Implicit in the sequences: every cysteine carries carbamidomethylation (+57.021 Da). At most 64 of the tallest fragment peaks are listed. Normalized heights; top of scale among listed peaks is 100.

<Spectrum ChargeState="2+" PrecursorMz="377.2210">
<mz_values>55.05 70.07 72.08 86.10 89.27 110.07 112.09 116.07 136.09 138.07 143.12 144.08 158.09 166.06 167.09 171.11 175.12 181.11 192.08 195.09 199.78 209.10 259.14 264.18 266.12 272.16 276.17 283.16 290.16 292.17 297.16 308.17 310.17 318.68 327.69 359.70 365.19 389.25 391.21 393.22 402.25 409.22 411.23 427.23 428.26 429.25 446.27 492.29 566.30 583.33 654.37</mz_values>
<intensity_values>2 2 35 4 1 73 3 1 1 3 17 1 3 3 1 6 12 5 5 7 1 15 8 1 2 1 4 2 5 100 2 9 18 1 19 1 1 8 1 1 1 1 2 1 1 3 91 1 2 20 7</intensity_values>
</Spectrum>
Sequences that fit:
1) VAHGITR | 99%
PTMs: none
Error: -2.5 ppm
Share of listed intensity explained: 89%
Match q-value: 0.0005
Measured neutral mass: 752.427 Da
Order taken from the database: none
Interpreted peaks: 175.12 is y1, 276.17 is y2, 389.25 is y3, 446.27 is y4, 583.33 is y5, 292.17 is y5²⁺, 654.37 is y6, 327.69 is y6²⁺, 171.11 is b2, 308.17 is b3, 365.19 is b4, 158.09 is y1-NH3, 259.14 is y2-NH3, 428.26 is y4-H2O, 429.25 is y4-NH3, 566.30 is y5-NH3, 283.16 is y5-H2O²⁺, 318.68 is y6-H2O²⁺, 143.12 is a2, 167.09 is HG-CO internal, 181.11 is AH-CO internal, 195.09 is HG internal, 209.10 is AH internal, 266.12 is AHG internal, 272.16 is GIT internal, 409.22 is HGIT internal, 72.08 is imm V, 86.10 is imm L/I, 110.07 is imm H, 112.09 is imm R-NH3

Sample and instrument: Organism: Rattus norvegicus. The sample: method: nanoLC-MS/MS, data-dependent acquisition, label-free. Peptides were generated by digestion with trypsin.